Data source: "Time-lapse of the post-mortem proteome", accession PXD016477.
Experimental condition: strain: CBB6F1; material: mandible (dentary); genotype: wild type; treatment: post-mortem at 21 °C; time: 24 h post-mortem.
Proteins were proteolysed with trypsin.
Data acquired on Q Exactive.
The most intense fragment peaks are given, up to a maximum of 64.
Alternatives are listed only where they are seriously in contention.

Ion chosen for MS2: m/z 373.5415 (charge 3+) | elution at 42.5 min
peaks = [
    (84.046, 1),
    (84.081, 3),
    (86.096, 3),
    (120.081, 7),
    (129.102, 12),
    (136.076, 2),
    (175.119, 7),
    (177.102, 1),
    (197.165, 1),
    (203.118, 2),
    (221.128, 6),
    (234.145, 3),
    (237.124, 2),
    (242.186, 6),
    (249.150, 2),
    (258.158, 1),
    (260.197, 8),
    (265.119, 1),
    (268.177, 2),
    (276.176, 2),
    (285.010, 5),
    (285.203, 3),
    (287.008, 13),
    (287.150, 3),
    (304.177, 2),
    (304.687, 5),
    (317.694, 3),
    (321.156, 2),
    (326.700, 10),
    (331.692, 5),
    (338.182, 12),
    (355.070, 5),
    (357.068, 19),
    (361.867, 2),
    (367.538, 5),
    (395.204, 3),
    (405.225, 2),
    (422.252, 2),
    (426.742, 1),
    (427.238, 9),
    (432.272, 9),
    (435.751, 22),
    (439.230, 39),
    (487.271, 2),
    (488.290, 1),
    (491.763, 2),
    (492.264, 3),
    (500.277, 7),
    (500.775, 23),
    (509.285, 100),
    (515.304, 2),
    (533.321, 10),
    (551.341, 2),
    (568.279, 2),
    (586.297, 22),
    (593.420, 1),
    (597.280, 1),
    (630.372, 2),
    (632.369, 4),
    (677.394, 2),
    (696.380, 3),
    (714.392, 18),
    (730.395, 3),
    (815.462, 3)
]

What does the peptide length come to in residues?
Residue count: 8.

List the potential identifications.
TFRKFTYR (99%)

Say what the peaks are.
y(7)^2+ at 509.285 | y(3) at 439.230 | y(7)-17^2+ at 500.775 | y(4) at 586.297 | y(6)^2+ at 435.751 | y(5) at 714.392 | y(2) at 338.182 | b(4) at 533.321 | FRK internal at 432.272 | y(6)-17^2+ at 427.238 | Imm-F at 120.081 | y(1) at 175.119 | y(7)-18^2+ at 500.277 | a(2) at 221.128 | precursor-18^3+ at 367.538 | b(5)-18^2+ at 331.692 | Imm-K-17 at 84.081 | RK internal at 285.203 | y(5)-18 at 696.380 | TY-28 internal at 237.124 | b(4)-18 at 515.304 | FR internal at 304.177 | Imm-Y at 136.076 | y(2)-17 at 321.156 | b(3)^2+ at 203.118 | b(3) at 405.225 | b(4)-18^2+ at 258.158 | TY internal at 265.119 | y(6)-18^2+ at 426.742

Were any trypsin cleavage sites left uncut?
2 left uncut: after R3 and K4.

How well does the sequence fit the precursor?
Error in ppm: -0.5 (calculated m/z 373.5417).

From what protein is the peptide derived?
Small ribosomal subunit protein uS19 (Rps15, P62843), residues 11 to 18.

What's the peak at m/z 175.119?
m/z 175.119 represents y(1), namely the last residue (R), charge 1+.